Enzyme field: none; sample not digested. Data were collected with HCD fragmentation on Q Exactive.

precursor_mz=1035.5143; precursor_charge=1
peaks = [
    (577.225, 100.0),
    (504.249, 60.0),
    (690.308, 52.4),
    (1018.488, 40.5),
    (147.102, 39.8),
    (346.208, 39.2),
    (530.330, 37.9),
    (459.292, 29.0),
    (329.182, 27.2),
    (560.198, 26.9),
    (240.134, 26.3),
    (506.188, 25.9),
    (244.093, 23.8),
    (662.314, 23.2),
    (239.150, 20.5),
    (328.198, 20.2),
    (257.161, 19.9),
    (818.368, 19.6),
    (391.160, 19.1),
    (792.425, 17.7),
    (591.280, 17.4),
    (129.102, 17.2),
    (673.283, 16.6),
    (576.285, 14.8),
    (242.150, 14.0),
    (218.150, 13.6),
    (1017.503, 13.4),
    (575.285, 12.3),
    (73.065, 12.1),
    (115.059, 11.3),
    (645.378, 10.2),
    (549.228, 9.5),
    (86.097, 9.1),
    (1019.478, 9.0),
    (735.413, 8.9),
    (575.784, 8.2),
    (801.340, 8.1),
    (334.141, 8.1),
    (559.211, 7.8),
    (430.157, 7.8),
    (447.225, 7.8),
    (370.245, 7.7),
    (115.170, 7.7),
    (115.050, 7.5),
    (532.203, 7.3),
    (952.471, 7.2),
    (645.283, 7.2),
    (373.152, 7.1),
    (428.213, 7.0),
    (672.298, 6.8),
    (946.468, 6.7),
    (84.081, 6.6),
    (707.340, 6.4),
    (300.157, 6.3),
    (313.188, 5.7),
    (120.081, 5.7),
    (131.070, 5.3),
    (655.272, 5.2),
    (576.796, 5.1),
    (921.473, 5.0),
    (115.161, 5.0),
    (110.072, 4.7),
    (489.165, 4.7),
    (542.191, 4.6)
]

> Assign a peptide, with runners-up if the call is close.
NEFDAIQKA
Assignment confidence: near certain

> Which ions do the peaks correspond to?
y2 +KA 218.150; y3 +Q 346.208; y4 +I 459.292; y5 +A 530.330; y7 +FD 792.425; y8 +E 921.473; b2 +NE 244.093; b3 +F 391.160; b4 +D 506.188; b5 +A 577.225; b6 +I 690.308; b7 +Q 818.368; b8 +K 946.468; y3-H2O 328.198; b4-NH3 489.165; b5-H2O 559.211; b5-NH3 560.198; b6-H2O 672.298; b6-NH3 673.283; b7-NH3 801.340; a5 549.228; a6 662.314; parent-H2O 1017.503; parent-NH3 1018.488; int(IQ) 242.150; int(QK) 257.161; int(DAI) 300.157; int(AIQ) 313.188; int(FDA) 334.141; int(IQK) 370.245; int(DAIQ) 428.213; int(FDAI) 447.225; imm. K-NH3 84.081; imm. L/I 86.097; imm. F 120.081

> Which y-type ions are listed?
y2, y3, y4, y5, y7 and y8.

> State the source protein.
Separin (ESPL1, Q14674), residues 1755 to 1763.